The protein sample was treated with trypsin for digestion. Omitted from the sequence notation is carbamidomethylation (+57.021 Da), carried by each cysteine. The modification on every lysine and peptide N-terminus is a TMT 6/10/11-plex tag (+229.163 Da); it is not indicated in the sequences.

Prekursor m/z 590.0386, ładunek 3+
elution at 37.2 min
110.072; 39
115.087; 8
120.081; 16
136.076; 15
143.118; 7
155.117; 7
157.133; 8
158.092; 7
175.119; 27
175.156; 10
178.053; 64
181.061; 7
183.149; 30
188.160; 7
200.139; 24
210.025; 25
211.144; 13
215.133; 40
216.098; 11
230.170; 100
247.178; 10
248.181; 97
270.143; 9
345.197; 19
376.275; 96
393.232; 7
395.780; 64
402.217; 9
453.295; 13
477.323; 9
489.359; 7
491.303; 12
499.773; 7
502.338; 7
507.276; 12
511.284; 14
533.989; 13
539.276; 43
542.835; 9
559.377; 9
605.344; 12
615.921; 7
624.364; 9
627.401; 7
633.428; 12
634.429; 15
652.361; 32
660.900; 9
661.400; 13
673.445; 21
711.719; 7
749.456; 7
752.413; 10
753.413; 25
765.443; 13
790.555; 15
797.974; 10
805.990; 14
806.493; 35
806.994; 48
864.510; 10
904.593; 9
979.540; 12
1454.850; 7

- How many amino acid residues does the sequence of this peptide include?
  It contains 10 residues.

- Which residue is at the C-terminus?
  Residue: lysine (K).

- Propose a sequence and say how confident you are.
  DGHLIVNGKK, 99%

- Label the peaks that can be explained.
  110.072: imm(H), 230.170: cleaved tag, 270.143: b(3)++, 345.197: b(1)+, 376.275: y(1)+, 395.780: y(3)++, 402.217: b(2)+, 502.338: y(5)++, 511.284: a(3)+, 539.276: b(3)+, 624.364: a(4)+, 652.361: b(4)+, 765.443: b(5)+, 790.555: y(3)+, 864.510: b(6)+, 904.593: y(4)+

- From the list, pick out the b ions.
  b1, b2, b3, b4, b5 and b6.